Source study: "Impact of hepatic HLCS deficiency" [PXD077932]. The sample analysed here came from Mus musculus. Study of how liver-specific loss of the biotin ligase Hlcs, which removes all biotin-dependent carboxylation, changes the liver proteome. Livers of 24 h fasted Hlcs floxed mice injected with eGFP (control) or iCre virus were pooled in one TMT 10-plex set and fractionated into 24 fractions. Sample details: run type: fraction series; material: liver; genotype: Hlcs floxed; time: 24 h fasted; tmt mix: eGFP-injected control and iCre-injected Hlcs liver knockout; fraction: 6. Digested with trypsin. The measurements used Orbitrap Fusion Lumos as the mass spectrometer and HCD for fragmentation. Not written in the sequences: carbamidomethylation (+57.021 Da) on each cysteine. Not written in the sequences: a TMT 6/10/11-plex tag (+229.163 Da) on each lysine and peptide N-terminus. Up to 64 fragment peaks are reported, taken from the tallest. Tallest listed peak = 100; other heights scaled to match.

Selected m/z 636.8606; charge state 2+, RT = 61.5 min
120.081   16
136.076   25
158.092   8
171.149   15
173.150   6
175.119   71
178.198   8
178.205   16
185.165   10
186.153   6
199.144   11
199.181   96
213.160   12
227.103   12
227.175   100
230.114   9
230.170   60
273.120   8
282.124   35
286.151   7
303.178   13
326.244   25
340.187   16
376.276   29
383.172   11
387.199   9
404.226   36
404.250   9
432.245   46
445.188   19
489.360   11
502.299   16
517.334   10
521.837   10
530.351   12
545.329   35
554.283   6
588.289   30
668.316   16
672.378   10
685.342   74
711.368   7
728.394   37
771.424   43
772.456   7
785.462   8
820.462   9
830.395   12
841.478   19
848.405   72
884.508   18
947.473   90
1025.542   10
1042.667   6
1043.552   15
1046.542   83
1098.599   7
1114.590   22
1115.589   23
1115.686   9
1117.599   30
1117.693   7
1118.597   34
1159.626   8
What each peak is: {"y1": 175.119, "y4": 502.299, "y6": 728.394, "y7": 841.478, "b1": 432.245, "b2": 545.329, "b4": 771.424, "b5": 884.508, "b7": 1098.599, "y1-NH3": 158.092, "y2-NH3": 273.120, "y6-NH3": 711.368, "a1": 404.250, "a2": 517.334, "internal LPE": 340.187, "internal PELVD": 554.283, "cleaved tag": 230.170}
Putative peptide: W(+15.99)LPELVDR - 90%
Mods: oxidation on W1
Formula: C56[13C]4H94N13[15N]O16
Calculated monoisotopic mass: 1271.7077 Da
Precursor mass error: -0.8 ppm
Matched intensity: 27%
Bonds covered: 5 of 7
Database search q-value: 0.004
Source protein: Methylmalonate-semialdehyde/malonate-semialdehyde dehydrogenase [acylating], mitochondrial (Aldh6a1, Q9EQ20)
Residues: 332-339
Protein's organism: Mus musculus
Observed mass: 1271.707 Da
Order not fixed by the main ion series: P3-E4, V6-D7